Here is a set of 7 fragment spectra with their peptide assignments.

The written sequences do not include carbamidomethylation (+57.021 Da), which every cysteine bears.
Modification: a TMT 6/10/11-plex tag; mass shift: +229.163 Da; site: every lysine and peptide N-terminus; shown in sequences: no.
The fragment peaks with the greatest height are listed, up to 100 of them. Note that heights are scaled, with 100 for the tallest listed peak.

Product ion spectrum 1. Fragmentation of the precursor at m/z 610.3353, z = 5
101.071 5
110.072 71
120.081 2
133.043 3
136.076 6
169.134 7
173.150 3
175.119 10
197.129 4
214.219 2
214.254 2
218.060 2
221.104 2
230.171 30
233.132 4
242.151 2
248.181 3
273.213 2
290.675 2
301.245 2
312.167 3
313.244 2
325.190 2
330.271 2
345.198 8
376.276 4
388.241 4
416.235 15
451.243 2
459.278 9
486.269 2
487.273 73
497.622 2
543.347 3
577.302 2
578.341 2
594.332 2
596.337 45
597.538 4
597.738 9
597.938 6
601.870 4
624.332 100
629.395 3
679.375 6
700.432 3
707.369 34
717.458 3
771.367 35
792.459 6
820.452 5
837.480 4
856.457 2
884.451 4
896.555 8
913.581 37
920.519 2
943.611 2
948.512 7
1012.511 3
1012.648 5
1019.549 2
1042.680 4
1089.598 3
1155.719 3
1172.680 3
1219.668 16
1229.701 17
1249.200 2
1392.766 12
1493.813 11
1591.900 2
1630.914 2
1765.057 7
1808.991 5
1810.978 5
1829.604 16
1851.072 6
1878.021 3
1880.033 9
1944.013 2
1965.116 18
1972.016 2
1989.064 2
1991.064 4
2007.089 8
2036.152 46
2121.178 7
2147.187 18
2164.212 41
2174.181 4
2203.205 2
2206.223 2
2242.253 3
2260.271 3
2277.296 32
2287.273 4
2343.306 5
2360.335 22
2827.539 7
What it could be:
1. DAAHM(+15.99)LQANKTYGCVPVANKR, probability 0.99
Bond coverage: 17 of 20 | Taxon: Homo sapiens
Peak assignments:
624.332,b4
487.273,b3
110.072,Imm-H
2036.152,y14
596.337,a4
2164.212,y15
913.581,y6
771.367,b5
707.369,b5-CH4SO
2277.296,y16
230.171,tag ion
2360.335,y17-CH4SO
2147.187,y15-NH3
1965.116,y13
1229.701,y9
416.235,b2
1392.766,y10
1493.813,y11
175.119,y1
459.278,a3
597.738,p-CH4SO^5 M+1
896.555,y6-NH3
345.198,b1
948.512,b7-CH4SO
169.134,VP-CO internal
136.076,Imm-Y
597.938,p-CH4SO^5 M+2
1851.072,y12
1012.648,y7
101.071,Imm-Q
820.452,b6-CH4SO
884.451,b6
597.538,p-CH4SO^5
388.241,a2
197.129,VP internal
1012.511,b7
717.458,y4
700.432,y4-NH3
2260.271,y16-NH3
629.395,y3-NH3
133.043,Imm-C(cam)
543.347,ANK internal
1172.680,y8
242.151,LQ internal
1591.900,b11-CH4SO
218.060,GC internal
1019.549,b8-CH4SO
1972.016,b14-CH4SO
856.457,a6

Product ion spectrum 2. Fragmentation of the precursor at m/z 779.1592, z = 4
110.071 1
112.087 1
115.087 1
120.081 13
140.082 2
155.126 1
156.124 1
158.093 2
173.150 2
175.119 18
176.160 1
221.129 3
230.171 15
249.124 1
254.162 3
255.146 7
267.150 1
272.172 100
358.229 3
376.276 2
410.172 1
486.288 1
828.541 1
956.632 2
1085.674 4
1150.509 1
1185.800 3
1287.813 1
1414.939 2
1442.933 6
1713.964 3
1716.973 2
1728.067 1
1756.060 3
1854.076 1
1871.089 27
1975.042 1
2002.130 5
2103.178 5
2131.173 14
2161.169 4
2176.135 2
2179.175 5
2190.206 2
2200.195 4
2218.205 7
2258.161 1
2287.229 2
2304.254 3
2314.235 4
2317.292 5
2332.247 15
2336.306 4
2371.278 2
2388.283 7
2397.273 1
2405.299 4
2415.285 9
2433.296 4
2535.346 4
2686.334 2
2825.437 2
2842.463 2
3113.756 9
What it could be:
1. QQLKEKPSEDMESNTFFDPR, probability 0.99
Bond coverage: 14 of 19 | Taxon: Homo sapiens
Peak assignments:
272.172,y2
1871.089,b10
175.119,y1
2332.247,b14
230.171,tag ion
2131.173,b12
120.081,Imm-F
2415.285,b15-H2O
255.146,y2-NH3
2218.205,b13
1442.933,b6
2103.178,a12
2002.130,b11
2314.235,b14-H2O
2200.195,b13-H2O
2433.296,b15
2405.299,a15
1085.674,b5
254.162,y2-H2O
2304.254,a14
1756.060,b9
358.229,b1
221.129,TF-CO internal
2190.206,a13
158.093,y1-NH3
2842.463,b18
1414.939,a6
2825.437,b18-NH3
956.632,b4
1728.067,a9
486.288,b2
249.124,TF internal
112.087,Imm-R-NH3
410.172,FFD internal
1854.076,b10-NH3

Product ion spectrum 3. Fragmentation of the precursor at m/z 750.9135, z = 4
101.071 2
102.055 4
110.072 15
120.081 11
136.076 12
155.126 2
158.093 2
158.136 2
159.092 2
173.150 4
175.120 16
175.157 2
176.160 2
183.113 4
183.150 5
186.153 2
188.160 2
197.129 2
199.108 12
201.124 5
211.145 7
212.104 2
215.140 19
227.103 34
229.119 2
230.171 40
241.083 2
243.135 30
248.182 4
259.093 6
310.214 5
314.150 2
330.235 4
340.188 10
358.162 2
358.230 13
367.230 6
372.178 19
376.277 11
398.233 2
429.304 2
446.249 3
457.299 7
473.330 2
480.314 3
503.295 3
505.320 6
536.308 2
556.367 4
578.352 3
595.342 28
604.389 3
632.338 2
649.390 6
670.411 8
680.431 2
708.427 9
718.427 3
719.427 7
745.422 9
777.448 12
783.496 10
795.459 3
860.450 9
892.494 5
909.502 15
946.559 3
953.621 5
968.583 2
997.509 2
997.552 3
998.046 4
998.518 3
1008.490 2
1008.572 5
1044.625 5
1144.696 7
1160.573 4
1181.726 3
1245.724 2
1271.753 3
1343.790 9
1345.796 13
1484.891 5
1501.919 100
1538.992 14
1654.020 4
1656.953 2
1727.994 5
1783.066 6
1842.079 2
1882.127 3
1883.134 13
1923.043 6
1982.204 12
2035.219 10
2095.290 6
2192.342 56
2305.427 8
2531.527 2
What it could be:
1. HLDLSNVAGYKAIYHDLEQSIR, probability 0.99
Bond coverage: 16 of 21 | Taxon: Homo sapiens
Peak assignments:
230.171,tag ion
595.342,b3
175.120,y1
110.072,Imm-H
909.502,b6
136.076,Imm-Y
777.448,b5-H2O
745.422,y6
708.427,b4
860.450,y7
367.230,b1
649.390,AGYK internal
1008.572,b7
1727.994,b12
1160.573,y9
102.055,Imm-E
446.249,b6-H2O^2
503.295,y4
578.352,GYK internal
795.459,b5
480.314,b2
998.518,y8 M+1
997.509,y8
358.162,DLE internal
680.431,a4
1656.953,b11
398.233,b5^2
632.338,y5
158.093,y1-NH3
101.071,Imm-Q

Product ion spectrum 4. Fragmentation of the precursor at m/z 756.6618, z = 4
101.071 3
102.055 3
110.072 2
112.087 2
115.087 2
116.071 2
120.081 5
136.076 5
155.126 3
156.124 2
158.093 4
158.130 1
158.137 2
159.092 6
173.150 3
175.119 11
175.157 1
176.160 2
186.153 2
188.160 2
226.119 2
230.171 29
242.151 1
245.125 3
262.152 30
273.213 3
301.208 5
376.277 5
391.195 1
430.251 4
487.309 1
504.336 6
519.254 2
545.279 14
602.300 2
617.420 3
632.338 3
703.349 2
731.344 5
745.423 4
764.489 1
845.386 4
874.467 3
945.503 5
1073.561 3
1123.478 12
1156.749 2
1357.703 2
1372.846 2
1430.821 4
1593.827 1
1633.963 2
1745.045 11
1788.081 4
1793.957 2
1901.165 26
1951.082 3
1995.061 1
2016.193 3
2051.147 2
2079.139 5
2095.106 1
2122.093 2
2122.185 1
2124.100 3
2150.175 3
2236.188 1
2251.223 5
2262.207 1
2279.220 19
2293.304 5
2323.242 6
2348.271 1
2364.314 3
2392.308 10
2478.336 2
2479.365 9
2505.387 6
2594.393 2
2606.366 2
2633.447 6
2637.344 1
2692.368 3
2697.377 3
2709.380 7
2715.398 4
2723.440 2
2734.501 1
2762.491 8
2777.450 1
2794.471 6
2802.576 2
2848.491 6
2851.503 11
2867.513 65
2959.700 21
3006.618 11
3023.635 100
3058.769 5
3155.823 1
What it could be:
1. AEDGENYDIKKQAEILQESR, probability 0.99
Bond coverage: 19 of 19 | Taxon: Homo sapiens
Peak assignments:
3023.635,p
262.152,y2
230.171,tag ion
1901.165,y12
2279.220,b14
545.279,b3
1123.478,b8
175.119,y1
2392.308,b15
2479.365,y17
2762.491,b18
2505.387,b16
2633.447,b17
731.344,b5
136.076,Imm-Y
2251.223,a14
2079.139,b12
301.208,b1
2293.304,y15
945.503,y8
845.386,b6
745.423,y6
158.093,y1-NH3
1788.081,y11
1430.821,y10
430.251,b2
2016.193,y13
1951.082,b11
1073.561,y9
2150.175,b13
102.055,Imm-E
273.213,a1
632.338,y5
245.125,y2-NH3
101.071,Imm-Q
2364.314,a15
874.467,y7
2051.147,a12
519.254,y4
602.300,b4
112.087,Imm-R-NH3
2723.440,y19
703.349,a5
2594.393,y18
391.195,y3
1593.827,b10
2734.501,a18
2122.185,a13
2262.207,b14-NH3

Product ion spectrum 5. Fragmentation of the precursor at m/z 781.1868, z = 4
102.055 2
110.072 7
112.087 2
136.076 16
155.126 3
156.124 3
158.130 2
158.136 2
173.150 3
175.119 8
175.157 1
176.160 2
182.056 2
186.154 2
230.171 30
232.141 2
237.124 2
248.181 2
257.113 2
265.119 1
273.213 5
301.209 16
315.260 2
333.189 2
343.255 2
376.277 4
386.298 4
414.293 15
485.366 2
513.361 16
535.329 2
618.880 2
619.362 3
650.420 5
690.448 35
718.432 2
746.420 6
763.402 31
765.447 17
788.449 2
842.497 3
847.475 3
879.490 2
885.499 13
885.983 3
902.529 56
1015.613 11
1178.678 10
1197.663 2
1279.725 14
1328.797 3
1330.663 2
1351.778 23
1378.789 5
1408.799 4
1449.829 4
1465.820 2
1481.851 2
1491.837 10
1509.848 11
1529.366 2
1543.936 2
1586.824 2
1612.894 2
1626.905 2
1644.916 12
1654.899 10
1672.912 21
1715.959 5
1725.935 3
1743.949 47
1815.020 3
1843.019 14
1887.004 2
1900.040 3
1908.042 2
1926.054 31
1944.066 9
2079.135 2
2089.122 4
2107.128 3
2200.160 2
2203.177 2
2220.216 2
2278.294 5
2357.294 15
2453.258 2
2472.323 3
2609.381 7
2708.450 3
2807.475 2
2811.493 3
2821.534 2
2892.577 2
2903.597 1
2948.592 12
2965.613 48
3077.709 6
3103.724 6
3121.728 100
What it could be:
1. AIVHDNKDGTYAVTYIPDKTGR, probability 0.99
Bond coverage: 20 of 21 | Taxon: Homo sapiens
Peak assignments:
3121.728,p
902.529,y6
1743.949,b12
690.448,y4
1926.054,b14-H2O
230.171,tag ion
1351.778,b8
1672.912,b11
765.447,b5
513.361,b3
136.076,Imm-Y
301.209,b1
414.293,b2
2357.294,y17
1279.725,y9
1843.019,b13
885.499,y6-NH3
1644.916,a11
1015.613,y7
1509.848,b10
1491.837,b10-H2O
1654.899,b11-H2O
1178.678,y8
1944.066,b14
175.119,y1
110.072,Imm-H
2609.381,y19
746.420,b10-H2O^2
650.420,b4
273.213,a1
1715.959,a12
1378.789,y10
1408.799,b9
1449.829,y11
2089.122,b15-H2O
386.298,a2
2708.450,y20
2472.323,y18
885.983,y14^2
1815.020,a13
1725.935,b12-H2O
2107.128,b15
1481.851,a10
232.141,y2
618.880,b7^2
2821.534,y21
788.449,y5-NH3
2203.177,b16-NH3
879.490,b6
112.087,Imm-R-NH3
2220.216,b16
2079.135,a15
485.366,a3
237.124,TY-CO internal
1612.894,y12
333.189,y3
265.119,TY internal

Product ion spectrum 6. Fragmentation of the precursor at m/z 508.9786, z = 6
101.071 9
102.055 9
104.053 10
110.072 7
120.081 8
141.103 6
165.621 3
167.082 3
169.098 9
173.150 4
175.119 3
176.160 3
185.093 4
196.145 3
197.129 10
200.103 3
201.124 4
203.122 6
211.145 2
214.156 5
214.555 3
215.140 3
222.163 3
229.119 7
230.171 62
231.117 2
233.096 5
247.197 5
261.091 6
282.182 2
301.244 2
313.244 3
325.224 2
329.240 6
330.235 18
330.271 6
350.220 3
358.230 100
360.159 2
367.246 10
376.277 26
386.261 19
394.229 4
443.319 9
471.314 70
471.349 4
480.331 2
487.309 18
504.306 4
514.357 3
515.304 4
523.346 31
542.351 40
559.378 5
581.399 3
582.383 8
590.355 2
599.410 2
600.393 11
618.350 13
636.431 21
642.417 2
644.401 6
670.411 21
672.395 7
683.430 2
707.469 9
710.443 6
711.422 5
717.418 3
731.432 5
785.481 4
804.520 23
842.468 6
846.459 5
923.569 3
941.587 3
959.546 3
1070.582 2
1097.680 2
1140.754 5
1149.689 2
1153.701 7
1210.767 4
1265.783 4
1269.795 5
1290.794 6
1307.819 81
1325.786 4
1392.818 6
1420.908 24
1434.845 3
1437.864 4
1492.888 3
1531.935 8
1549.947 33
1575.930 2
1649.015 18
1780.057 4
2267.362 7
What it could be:
1. QLAQIKEMVELPLRHPALFK, probability 0.99
Bond coverage: 18 of 19 | Taxon: Homo sapiens
Peak assignments:
358.230,b1
1307.819,y9
471.314,b2
230.171,tag ion
542.351,b3
1549.947,y11
523.346,y2
376.277,y1
1420.908,y10
804.520,y5
636.431,y3
670.411,b4
330.235,a1
487.309,KE internal
1649.015,y12
618.350,KEM internal
600.393,IKE internal
104.053,Imm-M
367.246,PLR internal
443.319,a2
102.055,Imm-E
101.071,Imm-Q
707.469,y4
169.098,PA internal
120.081,Imm-F
1531.935,y11-H2O
582.383,IKE-H2O internal
229.119,VE internal
672.395,PLRHPA internal
110.072,Imm-H
141.103,PA-CO internal
1290.794,y9-NH3
203.122,MV-CO internal
261.091,EM internal
233.096,EM-CO internal
731.432,IKEM internal
1269.795,b7
1140.754,b6
1210.767,y8
471.349,IK internal
504.306,PLRH internal
201.124,VE-CO internal
1780.057,y13
514.357,a3
941.587,y6
200.103,AQ internal
717.418,KEMV internal
231.117,MV internal
360.159,EMV internal
282.182,PAL internal
642.417,a4
1097.680,y7
480.331,LPLR internal
599.410,QIK internal
211.145,LP internal

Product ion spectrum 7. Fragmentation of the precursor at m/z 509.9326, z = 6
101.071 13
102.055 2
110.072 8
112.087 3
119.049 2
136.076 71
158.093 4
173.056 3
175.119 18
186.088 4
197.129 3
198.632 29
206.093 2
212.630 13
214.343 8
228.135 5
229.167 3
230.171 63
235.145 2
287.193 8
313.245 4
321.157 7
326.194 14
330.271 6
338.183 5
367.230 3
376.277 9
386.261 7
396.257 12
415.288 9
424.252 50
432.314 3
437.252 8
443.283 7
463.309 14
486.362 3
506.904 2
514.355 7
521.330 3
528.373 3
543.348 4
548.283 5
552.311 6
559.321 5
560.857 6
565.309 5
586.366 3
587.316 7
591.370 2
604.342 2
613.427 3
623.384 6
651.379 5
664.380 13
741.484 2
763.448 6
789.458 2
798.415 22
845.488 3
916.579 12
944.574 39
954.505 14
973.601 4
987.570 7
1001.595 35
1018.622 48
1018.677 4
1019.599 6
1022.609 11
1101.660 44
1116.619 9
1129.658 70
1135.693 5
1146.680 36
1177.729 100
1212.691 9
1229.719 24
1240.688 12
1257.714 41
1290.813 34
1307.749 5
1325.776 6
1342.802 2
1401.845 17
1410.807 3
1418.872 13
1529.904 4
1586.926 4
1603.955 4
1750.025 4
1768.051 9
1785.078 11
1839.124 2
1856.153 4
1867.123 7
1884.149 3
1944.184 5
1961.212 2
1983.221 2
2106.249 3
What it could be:
1. HQGVM(+15.99)VGMGQKDSYVGDEAQSK, probability 0.90
Bond coverage: 8 of 21
Peak assignments:
136.076,Imm-Y
230.171,tag ion
798.415,b5
463.309,y2
326.194,b4^2
954.505,b7
101.071,Imm-Q
376.277,y1
110.072,Imm-H
552.311,b3
623.384,a4
651.379,b4
367.230,b1
591.370,y3
102.055,Imm-E

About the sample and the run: Organism(s): Homo sapiens. Protein cleavage by trypsin. MS instrument: Q Exactive HF-X. Peaks come from MaxQuant's processed lists, in which most multiply charged fragments are given as 1+.